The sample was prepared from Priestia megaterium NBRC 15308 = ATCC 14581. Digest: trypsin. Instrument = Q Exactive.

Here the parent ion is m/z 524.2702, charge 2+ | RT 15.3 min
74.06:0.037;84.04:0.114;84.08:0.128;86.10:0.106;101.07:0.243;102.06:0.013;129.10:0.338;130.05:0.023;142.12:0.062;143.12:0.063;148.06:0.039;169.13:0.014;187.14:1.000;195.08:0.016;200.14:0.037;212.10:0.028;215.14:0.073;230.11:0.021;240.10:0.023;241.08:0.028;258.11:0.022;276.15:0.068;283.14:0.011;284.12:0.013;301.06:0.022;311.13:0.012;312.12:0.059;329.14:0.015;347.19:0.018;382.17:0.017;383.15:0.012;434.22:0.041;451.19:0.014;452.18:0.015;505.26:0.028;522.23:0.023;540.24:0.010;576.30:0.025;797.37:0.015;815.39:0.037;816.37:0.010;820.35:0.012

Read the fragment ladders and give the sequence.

The precursor appears at m/z 524.2702 with charge 2+; its neutral mass is 1046.526 Da.

For the y series, read from the C-terminus and start from water plus a proton (19.018):
y1 148.06: +129.04 = E
y2 276.15: +128.09 = K
y3 347.19: +71.04 = A
y4 434.22: +87.03 = S
y5 505.26: +71.04 = A
y6 576.30: +71.04 = A
Taking the last y ion from MH+ leaves 471.23 = an unread stretch

Reading, N- to C-terminus: {471.23}AASAKE (unresolved stretches are given as masses).

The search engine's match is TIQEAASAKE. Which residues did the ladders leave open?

471.23: TIQE, 471.233 by calculation
The whole peptide comes to 1046.524 Da, against 1046.526 measured.

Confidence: very strong
Fragment assignments: 74.06 [a1]; 84.04 [Imm-E-H2O]; 84.08 [Imm-K-NH3]; 86.10 [Imm-L/I]; 101.07 [Imm-Q]; 102.06 [Imm-E]; 130.05 [y1-H2O]; 148.06 [y1]; 187.14 [a2]; 200.14 [AK internal]; 212.10 [AAS-H2O internal]; 215.14 [b2]; 230.11 [AAS internal]; 240.10 [QE-H2O internal]; 258.11 [QE internal]; 276.15 [y2]; 311.13 [QEA-H2O internal]; 329.14 [QEA internal]; 347.19 [y3]; 434.22 [y4]; 505.26 [y5]; 576.30 [y6]; 815.39 [y8-H2O]; 816.37 [y8-NH3]